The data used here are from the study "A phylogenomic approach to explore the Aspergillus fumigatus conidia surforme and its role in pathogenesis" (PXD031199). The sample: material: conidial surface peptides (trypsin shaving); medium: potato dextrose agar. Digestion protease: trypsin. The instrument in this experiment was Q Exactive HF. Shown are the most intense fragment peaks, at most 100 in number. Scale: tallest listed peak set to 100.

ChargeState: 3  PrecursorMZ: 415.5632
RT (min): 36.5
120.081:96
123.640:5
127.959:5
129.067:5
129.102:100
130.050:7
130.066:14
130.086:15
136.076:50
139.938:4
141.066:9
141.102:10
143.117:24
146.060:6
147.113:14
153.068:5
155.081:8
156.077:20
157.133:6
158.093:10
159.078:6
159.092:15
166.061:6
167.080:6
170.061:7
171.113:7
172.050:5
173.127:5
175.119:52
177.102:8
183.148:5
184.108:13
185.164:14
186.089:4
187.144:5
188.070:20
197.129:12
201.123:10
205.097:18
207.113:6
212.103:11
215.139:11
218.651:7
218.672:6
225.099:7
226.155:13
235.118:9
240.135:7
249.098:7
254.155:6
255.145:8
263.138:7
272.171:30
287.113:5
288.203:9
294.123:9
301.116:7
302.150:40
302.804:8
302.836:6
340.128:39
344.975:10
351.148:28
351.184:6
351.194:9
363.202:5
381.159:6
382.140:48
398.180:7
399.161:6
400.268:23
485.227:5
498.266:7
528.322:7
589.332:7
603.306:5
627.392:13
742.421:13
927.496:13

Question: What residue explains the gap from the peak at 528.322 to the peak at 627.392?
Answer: A difference of 99.070 is observed; it matches valine (V), residue mass 99.068.

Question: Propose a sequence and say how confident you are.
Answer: FGIGQDVQPKR (98%)

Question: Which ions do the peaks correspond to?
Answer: 120.081 (imm(F)), 158.093 (y1-NH3), 175.119 (y1), 177.102 (a2), 205.097 (b2), 301.116 (int. GQD), 363.202 (y6-NH3²⁺), 400.268 (y3), 528.322 (y4), 627.392 (y5), 742.421 (y6), 927.496 (y8)

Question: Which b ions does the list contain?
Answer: b2.

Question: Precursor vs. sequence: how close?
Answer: The m/z calculates to 415.5630, so the error is +0.4 ppm.

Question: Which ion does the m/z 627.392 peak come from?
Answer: For m/z 627.392, the assignment is y5: the last 5 residues (VQPKR), charge 1+.

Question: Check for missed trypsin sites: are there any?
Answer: The number of missed sites is 1: after K10.